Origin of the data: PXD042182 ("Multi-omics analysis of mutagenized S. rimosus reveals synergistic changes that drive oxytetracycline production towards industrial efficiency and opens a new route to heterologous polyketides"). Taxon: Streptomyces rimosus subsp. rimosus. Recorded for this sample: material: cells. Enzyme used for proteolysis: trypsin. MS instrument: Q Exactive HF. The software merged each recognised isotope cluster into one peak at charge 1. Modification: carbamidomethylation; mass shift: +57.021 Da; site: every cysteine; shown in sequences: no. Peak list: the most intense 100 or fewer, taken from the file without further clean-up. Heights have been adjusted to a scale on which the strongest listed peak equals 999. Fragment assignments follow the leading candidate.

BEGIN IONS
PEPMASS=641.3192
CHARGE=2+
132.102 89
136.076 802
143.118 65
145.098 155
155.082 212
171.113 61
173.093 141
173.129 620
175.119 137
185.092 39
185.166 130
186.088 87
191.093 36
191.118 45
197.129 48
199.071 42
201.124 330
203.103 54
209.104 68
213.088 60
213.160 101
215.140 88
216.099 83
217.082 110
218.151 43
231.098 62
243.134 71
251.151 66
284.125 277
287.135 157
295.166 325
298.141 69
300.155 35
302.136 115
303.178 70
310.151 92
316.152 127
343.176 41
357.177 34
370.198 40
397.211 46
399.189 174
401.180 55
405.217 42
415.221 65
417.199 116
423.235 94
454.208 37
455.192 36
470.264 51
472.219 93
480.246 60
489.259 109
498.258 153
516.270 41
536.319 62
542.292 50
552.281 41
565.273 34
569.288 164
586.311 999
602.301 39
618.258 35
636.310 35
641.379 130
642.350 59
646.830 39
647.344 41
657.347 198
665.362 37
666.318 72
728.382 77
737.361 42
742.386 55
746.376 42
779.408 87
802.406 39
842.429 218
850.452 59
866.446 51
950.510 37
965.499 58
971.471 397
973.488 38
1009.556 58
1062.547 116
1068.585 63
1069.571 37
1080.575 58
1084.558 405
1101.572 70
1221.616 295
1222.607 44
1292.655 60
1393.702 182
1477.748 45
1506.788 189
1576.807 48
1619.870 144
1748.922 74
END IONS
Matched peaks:
  132.102 y1 +L
  295.166 y2 +Y
  480.246 y4 +GQ
  201.124 b2 +SI
  316.152 b3 +D
  417.199 b4 +T
  516.270 b5 +V
  405.217 y3-H2O
  298.141 b3-H2O
  399.189 b4-H2O
  498.258 b5-H2O
  173.129 a2
  287.135 int(ANT)
  401.180 int(NTGQ)
  136.076 Imm-Y
First choice: SIDTVANTGQYL (very high)
Modified residues: none
Chemical formula: C55H88N14O21
Monoisotopic mass: 1280.6248 Da
Precursor mass error: -0.8 ppm
Intensity explained: 27%
Backbone bonds with an ion: 7 of 11
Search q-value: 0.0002
Organism: Streptomyces rimosus
Observed mass: 1280.624 Da